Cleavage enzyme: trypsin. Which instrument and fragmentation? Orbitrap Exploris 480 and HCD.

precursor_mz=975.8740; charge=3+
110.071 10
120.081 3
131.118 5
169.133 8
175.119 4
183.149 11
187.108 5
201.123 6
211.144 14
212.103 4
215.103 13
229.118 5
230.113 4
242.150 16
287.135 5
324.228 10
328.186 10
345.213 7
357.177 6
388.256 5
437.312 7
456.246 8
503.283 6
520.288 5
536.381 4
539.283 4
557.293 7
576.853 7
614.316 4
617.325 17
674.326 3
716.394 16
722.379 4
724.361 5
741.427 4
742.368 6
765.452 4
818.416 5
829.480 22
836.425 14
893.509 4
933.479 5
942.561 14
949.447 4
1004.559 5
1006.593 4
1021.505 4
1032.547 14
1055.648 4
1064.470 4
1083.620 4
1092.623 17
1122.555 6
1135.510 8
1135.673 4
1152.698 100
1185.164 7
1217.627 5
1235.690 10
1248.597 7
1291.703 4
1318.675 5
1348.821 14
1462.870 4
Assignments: {"y(3)": 388.256, "y(4)": 503.283, "y(5)": 617.325, "y(6)": 716.394, "y(7)": 829.480, "y(8)": 942.561, "y(9)": 1055.648, "y(10)": 1152.698, "y(10) 2+": 576.853, "y(12)": 1348.821, "y(13)": 1462.870, "y(20) 2+": 1092.623, "y(22) 2+": 1185.164, "y(23) 2+": 1235.690, "b(2)": 215.103, "b(3)": 328.186, "b(4)": 456.246, "b(5)": 557.293, "b(6)": 614.316, "b(7)": 742.368, "y(10)-NH3": 1135.673, "y(20)-H2O 2+": 1083.620, "b(5)-H2O": 539.283, "b(7)-H2O": 724.361, "a(2)": 187.108, "int(PL-CO)": 183.149, "int(DL-CO)": 201.123, "int(PL)": 211.144, "int(NP)": 212.103, "int(DL)": 229.118, "int(QT)": 230.113, "int(LQ)": 242.150, "int(QTG)": 287.135, "int(PLI)": 324.228, "int(DLQ)": 357.177, "int(PLIL)": 437.312, "int(PLTAH)": 520.288, "int(PLILV)": 536.381, "immonium H": 110.071}
Interpretation: VDLQTGQPLTAHTTNPVPLILVNDQLK (prob. 99%)
PTMs: none
Calculated mass: 2924.5971 Da
Precursor mass error: +1.0 ppm
Explained intensity: 75%
Cleavages seen: 16 of 26
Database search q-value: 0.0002
Order taken from the database: V1-D2, P8-T14, P16-V17, Q25-K27
Likely also present: STEEAM[+15.9949]MADEQAQQIIADFQNEQQR, 3+, precursor 976.43. Ions: y(1) 175.119, y(5) 674.326, y(7) 949.447, y(8) 1064.470, y(9) 1135.510, y(10) 1248.597